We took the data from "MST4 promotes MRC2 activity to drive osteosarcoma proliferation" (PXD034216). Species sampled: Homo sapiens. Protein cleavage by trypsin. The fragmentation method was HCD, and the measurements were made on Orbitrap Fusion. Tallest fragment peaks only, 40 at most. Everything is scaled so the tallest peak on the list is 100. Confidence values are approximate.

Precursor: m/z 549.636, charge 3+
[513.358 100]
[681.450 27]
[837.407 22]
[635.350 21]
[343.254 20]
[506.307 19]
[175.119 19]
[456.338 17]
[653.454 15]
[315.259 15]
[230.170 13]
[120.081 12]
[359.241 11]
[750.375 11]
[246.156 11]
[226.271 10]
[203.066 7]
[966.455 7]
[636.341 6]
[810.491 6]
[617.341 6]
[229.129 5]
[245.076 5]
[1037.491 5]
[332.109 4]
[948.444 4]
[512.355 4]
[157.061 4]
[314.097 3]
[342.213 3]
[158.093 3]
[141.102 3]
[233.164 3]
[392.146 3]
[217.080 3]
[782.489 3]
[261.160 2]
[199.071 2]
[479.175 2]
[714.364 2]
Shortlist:
1) (tmt)-ILGPAESDEFLAR	0.99
Modified residues: a TMT 6/10/11-plex tag on the N-terminus
Elemental formula: C71[13C]4H120N17[15N]O23
Calculated monoisotopic mass: 1645.8878 Da
Backbone bonds with an ion: 12 of 12
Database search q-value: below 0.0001
Protein: E3 ubiquitin-protein ligase UBR4 (UBR4, Q5T4S7)
Position in protein: 1337-1349
Precursor neutral mass: 1645.886 Da
Fragment matches: 120.081 = Imm-F, 158.093 = y1-NH3, 175.119 = y1, 199.071 = int ES-H2O, 203.066 = int SD, 217.080 = int ES, 229.129 = y2-NH3, 230.170 = intact tag, 233.164 = int FL-CO, 245.076 = int DE, 246.156 = y2, 261.160 = int FL, 314.097 = int ESD-H2O, 315.259 = a1, 332.109 = int ESD, 342.213 = y3-NH3, 343.254 = b1, 359.241 = y3, 392.146 = int DEF, 456.338 = b2, 479.175 = int SDEF, 506.307 = y4, 513.358 = b3, 617.341 = y5-H2O, 635.350 = y5, 653.454 = a5, 681.450 = b5, 750.375 = y6, 810.491 = b6, 837.407 = y7, 948.444 = y8-H2O, 966.455 = y8, 1037.491 = y9